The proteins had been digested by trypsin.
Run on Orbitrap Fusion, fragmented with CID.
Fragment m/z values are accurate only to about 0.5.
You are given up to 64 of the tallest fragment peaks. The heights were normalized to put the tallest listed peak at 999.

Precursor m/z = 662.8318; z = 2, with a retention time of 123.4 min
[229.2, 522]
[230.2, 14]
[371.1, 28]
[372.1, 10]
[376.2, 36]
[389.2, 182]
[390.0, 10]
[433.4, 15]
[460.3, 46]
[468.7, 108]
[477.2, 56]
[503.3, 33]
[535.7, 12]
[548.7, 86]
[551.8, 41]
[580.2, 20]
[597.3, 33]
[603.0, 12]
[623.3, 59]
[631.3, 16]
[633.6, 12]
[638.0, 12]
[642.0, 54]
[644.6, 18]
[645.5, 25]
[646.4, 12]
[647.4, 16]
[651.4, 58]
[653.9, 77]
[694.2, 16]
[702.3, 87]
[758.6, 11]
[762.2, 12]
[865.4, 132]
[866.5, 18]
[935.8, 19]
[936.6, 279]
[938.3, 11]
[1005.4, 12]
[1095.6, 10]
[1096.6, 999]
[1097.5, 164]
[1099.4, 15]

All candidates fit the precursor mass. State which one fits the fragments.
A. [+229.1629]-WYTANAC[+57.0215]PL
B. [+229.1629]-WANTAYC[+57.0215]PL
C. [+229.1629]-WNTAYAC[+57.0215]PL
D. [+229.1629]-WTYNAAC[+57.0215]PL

C. Matched b and y ion counts: 7 for A, 7 for B, 10 for C and 7 for D.

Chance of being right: 99%
What each peak is:
229.2,y2
389.2,y3
460.3,y4
623.3,y5
702.3,b4
865.4,b5
936.6,b6
1096.6,b7
371.1,y3-H2O
653.9,parent-H2O(2+)
866.5,b5 isotope
1097.5,b7 isotope